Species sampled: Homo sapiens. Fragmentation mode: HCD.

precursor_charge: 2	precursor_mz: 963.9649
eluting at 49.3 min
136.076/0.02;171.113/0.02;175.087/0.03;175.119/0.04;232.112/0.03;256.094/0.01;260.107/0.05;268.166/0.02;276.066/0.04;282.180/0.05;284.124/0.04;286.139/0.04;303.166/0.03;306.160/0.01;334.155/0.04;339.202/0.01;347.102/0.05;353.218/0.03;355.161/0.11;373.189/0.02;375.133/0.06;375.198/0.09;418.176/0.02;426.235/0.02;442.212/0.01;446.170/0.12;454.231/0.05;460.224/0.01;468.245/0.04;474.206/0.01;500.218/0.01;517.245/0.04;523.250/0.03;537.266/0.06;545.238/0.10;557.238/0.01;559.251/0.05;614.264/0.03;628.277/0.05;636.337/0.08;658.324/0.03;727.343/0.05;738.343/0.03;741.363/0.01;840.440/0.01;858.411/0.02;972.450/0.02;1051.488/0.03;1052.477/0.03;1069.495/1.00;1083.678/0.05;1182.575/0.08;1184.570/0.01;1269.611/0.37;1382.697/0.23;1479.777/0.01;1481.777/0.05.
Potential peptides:
1. VADC[Carbamidomethyl]VISIPSFFTDAER - 0.99
Formula: C85H131N21O28S; Monoisotopic mass: 1925.9193 Da; Error: -2.1 ppm; Protein match: Heat shock 70 kDa protein 4L (HSPA4L, O95757); Protein positions: 137-153; Taxon: Homo sapiens; Precursor neutral mass: 1925.915 Da; Order not fixed by the main ion series: V1-A2, S10-F11, F12-D14, A15-E16
Peaks accounted for: y_9 1069.495 | y_11 1269.611 | y_12 1382.697 | b_4 446.170 | b_5 545.238 | y_3 375.198 | y_10 1182.575 | int(DC[Carbamidomethyl]V) 375.133 | y_13 1481.777 | b_7-H2O 727.343 | int(C[Carbamidomethyl]V) 260.107 | int(ADC[Carbamidomethyl]) 347.102 | y_1 175.119 | b_3 286.139 | int(DC[Carbamidomethyl]) 276.066 | a_5 517.245 | y_9-NH3 1052.477 | int(C[Carbamidomethyl]V-CO) 232.112 | b_6 658.324 | y_9-H2O 1051.488 | y_6 738.343 | int(C[Carbamidomethyl]VI) 373.189 | y_8 972.450 | a_4 418.176 | b_2 171.113 | int(C[Carbamidomethyl]VIS) 460.224